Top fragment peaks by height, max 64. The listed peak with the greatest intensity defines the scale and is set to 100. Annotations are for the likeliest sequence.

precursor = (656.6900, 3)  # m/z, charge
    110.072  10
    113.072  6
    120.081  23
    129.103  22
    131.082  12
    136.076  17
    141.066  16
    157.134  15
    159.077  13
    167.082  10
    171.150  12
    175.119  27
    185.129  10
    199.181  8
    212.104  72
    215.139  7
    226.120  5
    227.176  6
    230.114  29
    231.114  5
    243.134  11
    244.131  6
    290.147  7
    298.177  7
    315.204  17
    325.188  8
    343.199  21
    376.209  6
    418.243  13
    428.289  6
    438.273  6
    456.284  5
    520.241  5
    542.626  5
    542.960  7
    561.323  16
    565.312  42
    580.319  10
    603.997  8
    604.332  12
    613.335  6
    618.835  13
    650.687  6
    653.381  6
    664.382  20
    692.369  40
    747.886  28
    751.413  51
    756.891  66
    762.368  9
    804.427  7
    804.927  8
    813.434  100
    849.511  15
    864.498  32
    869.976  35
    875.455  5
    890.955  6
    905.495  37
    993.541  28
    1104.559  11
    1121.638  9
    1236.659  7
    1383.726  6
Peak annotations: y1+ +R 175.119, y2+ +D 290.147, y3+ +K 418.243, y4+ +F 565.312, y5+ +V 664.382, y6+ +S 751.413, y6++ 376.209, y7+ +L 864.498, y8+ +E 993.541, y9+ +K 1121.638, y9++ 561.323, y10+ +D 1236.659, y10++ 618.835, y11+ +F 1383.726, y11++ 692.369, y12++ +E 756.891, y13++ +L 813.434, y14++ +L 869.976, y14+++ 580.319, y15++ +A 905.495, y15+++ 603.997, b2+ +GT 159.077, b3+ +A 230.114, b4+ +L 343.199, b5+ +L 456.284, b10+ 1104.559, y12-H2O++ 747.886, y13-H2O++ 804.427, y13-NH3++ 804.927, b2-H2O+ 141.066, b3-H2O+ 212.104, b4-H2O+ 325.188, b5-H2O+ 438.273, a2+ 131.082, a4+ 315.204, a5+ 428.289, precursor-H2O+++ 650.687, int. AL-CO 157.134, int. AL 185.129, int. LL-CO 199.181, int. LE-CO 215.139, int. LL 227.176, int. LE 243.134, int. DK 244.131, int. EFDK 520.241, F immonium 120.081, y15+++ isotope 604.332
Peptide: GTALLEFDKELSVFKDR
Estimated confidence: confident, 99%
Theoretical neutral mass: 1967.0364 Da
Mass error: +6.0 ppm
Explained intensity: 86%
Cleavages seen: 15 of 16
Protein match: Inositol polyphosphate-5-phosphatase A (INPP5A, Q14642)
Taxon: Homo sapiens
Measured neutral mass: 1967.048 Da

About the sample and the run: The sample was taken from Homo sapiens. The spectra were recorded with HCD fragmentation.